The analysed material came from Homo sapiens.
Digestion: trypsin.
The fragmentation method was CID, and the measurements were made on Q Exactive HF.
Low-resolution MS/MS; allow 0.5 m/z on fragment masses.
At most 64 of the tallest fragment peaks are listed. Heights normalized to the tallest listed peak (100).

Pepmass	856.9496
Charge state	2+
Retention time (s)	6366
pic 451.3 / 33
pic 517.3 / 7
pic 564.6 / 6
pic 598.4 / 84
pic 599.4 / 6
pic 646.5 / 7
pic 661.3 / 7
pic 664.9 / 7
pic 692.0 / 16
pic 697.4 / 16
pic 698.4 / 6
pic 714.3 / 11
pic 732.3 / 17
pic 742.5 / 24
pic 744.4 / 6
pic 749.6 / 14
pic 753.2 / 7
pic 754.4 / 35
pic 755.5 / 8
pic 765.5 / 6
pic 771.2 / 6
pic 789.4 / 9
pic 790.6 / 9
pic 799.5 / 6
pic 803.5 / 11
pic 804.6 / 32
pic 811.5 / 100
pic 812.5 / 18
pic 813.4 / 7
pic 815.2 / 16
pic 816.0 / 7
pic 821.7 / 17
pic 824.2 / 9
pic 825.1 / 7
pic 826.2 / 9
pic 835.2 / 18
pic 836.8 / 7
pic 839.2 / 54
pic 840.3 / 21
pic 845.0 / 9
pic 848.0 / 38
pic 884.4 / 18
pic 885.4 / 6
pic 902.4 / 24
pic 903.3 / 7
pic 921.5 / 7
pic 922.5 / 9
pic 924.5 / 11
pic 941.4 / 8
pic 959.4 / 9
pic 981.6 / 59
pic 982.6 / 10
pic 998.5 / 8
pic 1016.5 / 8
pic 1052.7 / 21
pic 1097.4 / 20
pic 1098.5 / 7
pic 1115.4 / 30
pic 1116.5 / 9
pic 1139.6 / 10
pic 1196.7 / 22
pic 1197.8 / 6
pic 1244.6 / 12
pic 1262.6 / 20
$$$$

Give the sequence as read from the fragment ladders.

Precursor m/z 856.9496, charge 2+, neutral mass 1711.885 Da.

For the y series, read from the C-terminus and start from water plus a proton (19.018):
y1 451.3: +432.3 = K(+304.21)
y2 598.4: +147.1 = F
y3 697.4: +99.0 = V
y4 754.4: +57.0 = G
y5 811.5: +57.1 = G
y6 924.5: +113.0 = L/I
y7 981.6: +57.1 = G
y8 1052.7: +71.1 = A
y9 1139.6: +86.9 = S
y10 1196.7: +57.1 = G
How far from the last y ion to MH+? 516.2 = an unread stretch

The b-ion series, read from the N-terminus, with a start of 1.007 (one proton):
b 517.3: +516.3 = an unread stretch
b 661.3: +144.0 = possibly G + S
b 732.3: +71.0 = A
b 789.4: +57.1 = G
b 902.4: +113.0 = L/I
b 959.4: +57.0 = G
b 1016.5: +57.1 = G
b 1115.4: +98.9 = V
b 1262.6: +147.2 = F
Spacing between the final b ion and MH+ minus water: 432.3 = K(+304.21)

So far the sequence reads [516.3 Da]GSAGLGGVFK[TMTpro], with masses in place of the unread parts. Each L may be isoleucine.

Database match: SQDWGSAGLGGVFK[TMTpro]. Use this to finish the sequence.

SQDW weighs 516.197, for the gap of 516.3.
The peptide's calculated mass is 1711.885 Da.

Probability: 99%
Labelled peaks: y(5) = 811.5; y(2) = 598.4; y(7) = 981.6; parent-18^2 = 848.0; y(4) = 754.4; y(1) = 451.3; y(13)-18^2 = 804.6; b(12) = 1115.4; b(9) = 902.4; y(10) = 1196.7; y(8) = 1052.7; b(12)-18 = 1097.4; b(13) = 1262.6; y(5)+i = 812.5; b(9)-18 = 884.4; b(7) = 732.3; y(3) = 697.4; y(11)^2 = 692.0; y(12)^2 = 749.6; b(13)-18 = 1244.6; b(7)-18 = 714.3; y(6) = 924.5; y(7)+i = 982.6; y(9) = 1139.6; b(10) = 959.4; b(12)+i = 1116.5; b(8) = 789.4; b(10)-18 = 941.4; b(11)-18 = 998.5; y(4)+i = 755.5; b(11) = 1016.5; b(6) = 661.3; b(9)+i = 903.3; b(4) = 517.3; y(3)+i = 698.4; y(10)+i = 1197.8; b(8)-18 = 771.2; y(2)+i = 599.4